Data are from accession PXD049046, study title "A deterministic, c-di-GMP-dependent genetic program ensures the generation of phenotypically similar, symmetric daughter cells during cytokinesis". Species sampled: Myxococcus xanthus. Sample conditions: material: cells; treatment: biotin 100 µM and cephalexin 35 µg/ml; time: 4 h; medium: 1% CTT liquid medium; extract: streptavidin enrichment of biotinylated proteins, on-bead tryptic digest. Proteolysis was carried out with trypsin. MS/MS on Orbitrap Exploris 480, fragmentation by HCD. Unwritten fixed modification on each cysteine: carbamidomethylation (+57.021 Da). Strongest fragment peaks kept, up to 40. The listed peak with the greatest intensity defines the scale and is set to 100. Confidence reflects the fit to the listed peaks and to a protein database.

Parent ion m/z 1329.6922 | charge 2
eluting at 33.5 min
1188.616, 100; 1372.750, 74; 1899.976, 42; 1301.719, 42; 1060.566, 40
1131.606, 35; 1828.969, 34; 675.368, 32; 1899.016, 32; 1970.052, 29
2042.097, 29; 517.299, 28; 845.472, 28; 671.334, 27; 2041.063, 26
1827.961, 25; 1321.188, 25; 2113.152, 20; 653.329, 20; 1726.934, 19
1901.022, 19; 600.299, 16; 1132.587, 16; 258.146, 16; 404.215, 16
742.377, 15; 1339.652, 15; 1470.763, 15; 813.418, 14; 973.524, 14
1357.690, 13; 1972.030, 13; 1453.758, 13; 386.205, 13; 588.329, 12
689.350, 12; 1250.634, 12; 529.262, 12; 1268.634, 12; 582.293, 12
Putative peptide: TTATTAAAAATK(bio)ALGASQGLSALEQK (90%)
Monoisotopic mass: 2657.3694 Da | Precursor mass error: +0.2 ppm | Explained intensity: 81% | Bond coverage: 16 of 25 | Protein: Uncharacterized protein (BHS09_11790, A0A4Y6BMN2) | Residues: 2-27 | Organism: Myxococcus xanthus | Residues the ladder does not order: T1-A7, G19-L20, E24-K26
Peak assignments:
1188.616, 100 "y12"; 1372.750, 74 "y14"; 1899.976, 42 "?"; 1301.719, 42 "y13"; 1060.566, 40 "y10"
1131.606, 35 "y11"; 1828.969, 34 "y16 iso1"; 675.368, 32 "y6"; 1899.016, 32 "y17"; 1970.052, 29 "y18"
2042.097, 29 "?"; 517.299, 28 "y4"; 845.472, 28 "y8"; 671.334, 27 "b8-H2O"; 2041.063, 26 "y19"
1827.961, 25 "y16"; 1321.188, 25 "prec-NH3(2+)"; 2113.152, 20 "?"; 653.329, 20 "?"; 1726.934, 19 "y15"
1901.022, 19 "?"; 600.299, 16 "b7-H2O"; 1132.587, 16 "?"; 258.146, 16 "y2-NH3"; 404.215, 16 "y3"
742.377, 15 "b9-H2O"; 1339.652, 15 "b13-H2O"; 1470.763, 15 "b14"; 813.418, 14 "b10-H2O"; 973.524, 14 "y9"
1357.690, 13 "b13"; 1972.030, 13 "?"; 1453.758, 13 "b14-NH3"; 386.205, 13 "y3-H2O"; 588.329, 12 "y5"
689.350, 12 "b8"; 1250.634, 12 "?"; 529.262, 12 "b6-H2O"; 1268.634, 12 "b12-H2O"; 582.293, 12 "?"